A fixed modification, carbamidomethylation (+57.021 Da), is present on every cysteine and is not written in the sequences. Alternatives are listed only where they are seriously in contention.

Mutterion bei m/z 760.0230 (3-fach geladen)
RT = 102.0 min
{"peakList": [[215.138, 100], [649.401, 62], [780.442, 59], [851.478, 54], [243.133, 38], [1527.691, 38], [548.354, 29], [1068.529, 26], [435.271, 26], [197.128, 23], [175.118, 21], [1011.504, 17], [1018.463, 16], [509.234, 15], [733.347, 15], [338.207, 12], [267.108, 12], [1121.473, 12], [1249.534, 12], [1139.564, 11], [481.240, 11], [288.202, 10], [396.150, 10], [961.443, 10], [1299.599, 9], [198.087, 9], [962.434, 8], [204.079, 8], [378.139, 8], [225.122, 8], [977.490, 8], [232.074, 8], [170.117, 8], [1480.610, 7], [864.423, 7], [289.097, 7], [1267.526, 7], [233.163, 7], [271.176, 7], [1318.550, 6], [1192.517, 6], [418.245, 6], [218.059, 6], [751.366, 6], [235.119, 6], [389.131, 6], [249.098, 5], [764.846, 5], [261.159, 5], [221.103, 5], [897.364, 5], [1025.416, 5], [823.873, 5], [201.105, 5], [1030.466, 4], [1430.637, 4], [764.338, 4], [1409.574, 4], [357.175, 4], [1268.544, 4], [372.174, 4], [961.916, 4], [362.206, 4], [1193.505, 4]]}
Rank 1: EILEEHPMCAGCAMTLFIR
Estimated confidence: 99%
Mass error: +2.5 ppm
Matched intensity: 84%
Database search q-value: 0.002
Precursor neutral mass: 2277.047 Da
Order not fixed by the main ion series: E1-I2, E4-H6
Fragment matches: {"y_1": 175.118, "internal CA-28": 204.079, "a_2": 215.138, "internal GC": 218.059, "b_2-18": 225.122, "internal CA": 232.074, "internal LF-28": 233.163, "internal HP": 235.119, "b_2": 243.133, "internal EH-18": 249.098, "internal LF": 261.159, "internal EH": 267.108, "y_2-17": 271.176, "y_2": 288.202, "internal CAG": 289.097, "b_3-18": 338.207, "internal TLF": 362.206, "internal LEE": 372.174, "internal EEH-18": 378.139, "internal PMC": 389.131, "internal EEH": 396.150, "y_3-17": 418.245, "y_3": 435.271, "internal LEEH": 509.234, "y_4": 548.354, "y_5": 649.401, "b_6-18": 733.347, "b_6": 751.366, "y_6": 780.442, "y_14-18^2+": 823.873, "y_7": 851.478, "b_8-18": 961.443, "y_16^2+": 961.916, "y_8": 1011.504, "y_17^2+": 1018.463, "y_9": 1068.529, "b_9-18": 1121.473, "y_10": 1139.564, "b_10-18": 1192.517, "b_11-18": 1249.534, "y_11": 1299.599, "y_12": 1430.637, "b_13-18": 1480.610, "y_13": 1527.691}

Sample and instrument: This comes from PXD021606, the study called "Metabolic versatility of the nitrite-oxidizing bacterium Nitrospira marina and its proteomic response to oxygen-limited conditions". The sample was obtained from Nitrospira marina Nb-295. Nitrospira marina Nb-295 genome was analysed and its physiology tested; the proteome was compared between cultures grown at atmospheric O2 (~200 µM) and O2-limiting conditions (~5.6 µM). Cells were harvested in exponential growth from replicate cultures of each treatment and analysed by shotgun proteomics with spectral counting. Conditions of this sample: strain: Nb-295; material: cells. The digesting enzyme was trypsin. Which instrument? Q Exactive.